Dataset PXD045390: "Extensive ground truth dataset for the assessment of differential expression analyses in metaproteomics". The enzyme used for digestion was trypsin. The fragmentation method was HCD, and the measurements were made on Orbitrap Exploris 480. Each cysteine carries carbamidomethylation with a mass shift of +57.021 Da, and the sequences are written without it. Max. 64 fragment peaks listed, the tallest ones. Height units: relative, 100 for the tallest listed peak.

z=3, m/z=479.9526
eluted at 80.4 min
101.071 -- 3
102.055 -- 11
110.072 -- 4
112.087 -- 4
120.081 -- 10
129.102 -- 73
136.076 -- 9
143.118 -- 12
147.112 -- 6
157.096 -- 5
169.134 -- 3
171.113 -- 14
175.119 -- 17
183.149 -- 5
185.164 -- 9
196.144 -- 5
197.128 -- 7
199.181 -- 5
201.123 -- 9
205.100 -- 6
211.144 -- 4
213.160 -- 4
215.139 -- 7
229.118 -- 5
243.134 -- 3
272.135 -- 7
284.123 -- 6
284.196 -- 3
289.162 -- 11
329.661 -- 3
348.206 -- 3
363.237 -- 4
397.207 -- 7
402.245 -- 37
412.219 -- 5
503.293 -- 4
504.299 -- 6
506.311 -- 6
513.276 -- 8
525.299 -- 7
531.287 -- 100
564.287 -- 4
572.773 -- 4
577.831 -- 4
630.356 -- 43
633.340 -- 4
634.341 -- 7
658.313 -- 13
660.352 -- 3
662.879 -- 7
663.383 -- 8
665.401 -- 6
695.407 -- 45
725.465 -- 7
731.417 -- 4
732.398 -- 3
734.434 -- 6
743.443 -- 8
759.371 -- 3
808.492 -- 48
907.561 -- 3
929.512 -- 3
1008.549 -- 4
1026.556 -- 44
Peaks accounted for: 531.287 y4 | 808.492 b8 | 695.407 b7 | 1026.556 y9 | 630.356 y5 | 402.245 y3 | 175.119 y1 | 171.113 b2 | 143.118 a2 | 102.055 Imm-E | 289.162 y2 | 185.164 internal-LV-CO | 201.123 internal-VE-CO | 743.443 y6 | 663.383 y12^2 isotope | 513.276 y4-H2O | 397.207 internal-PGEL | 215.139 internal-EL-CO | 662.879 y12^2 | 272.135 y2-NH3 | 284.123 internal-PGE | 229.118 internal-VE | 412.219 internal-KPGE | 213.160 internal-LV | 577.831 y10^2 | 112.087 Imm-R-NH3 | 1008.549 y9-H2O | 907.561 b9 | 243.134 internal-EL | 929.512 y8 | 348.206 b7^2 | 284.196 b3
Assignment: LGLKPGELVELNR, confident
Mods: none
Precursor error: +0.6 ppm
Backbone bonds with an ion: 11 of 12
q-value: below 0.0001
Observed mass: 1436.836 Da
Stretches of unproven order: G6-E7